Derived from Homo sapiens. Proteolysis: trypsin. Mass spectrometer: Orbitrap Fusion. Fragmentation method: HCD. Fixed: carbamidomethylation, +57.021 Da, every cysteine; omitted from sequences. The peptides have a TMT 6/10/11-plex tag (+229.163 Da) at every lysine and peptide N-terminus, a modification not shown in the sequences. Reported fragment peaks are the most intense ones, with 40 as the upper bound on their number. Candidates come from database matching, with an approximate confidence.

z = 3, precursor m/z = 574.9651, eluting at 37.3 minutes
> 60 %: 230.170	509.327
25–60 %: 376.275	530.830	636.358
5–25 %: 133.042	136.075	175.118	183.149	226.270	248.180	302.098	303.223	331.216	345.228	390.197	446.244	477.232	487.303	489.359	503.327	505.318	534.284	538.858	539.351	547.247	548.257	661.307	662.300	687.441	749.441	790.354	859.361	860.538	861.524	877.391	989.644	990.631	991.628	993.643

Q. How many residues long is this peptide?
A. Length: 11 residues.

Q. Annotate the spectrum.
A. 376.275: y1 +K; 505.318: y2 +E; 636.358: y3 +M; 749.441: y4 +L; 390.197: b1 +C; 477.232: b2 +S; 790.354: b5 +PSE; 877.391: b6 +S; 487.303: y2-H2O; 133.042: imm. C(cam); 230.170: tag ion

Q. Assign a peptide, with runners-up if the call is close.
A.
* CSPSESPLMEK (0.99)

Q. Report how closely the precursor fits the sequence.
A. The computed m/z is 574.9651; the error is therefore 0.0 ppm.

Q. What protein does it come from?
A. Sodium-dependent phosphate transporter 1 (SLC20A1, Q8WUM9), residues 264 to 274.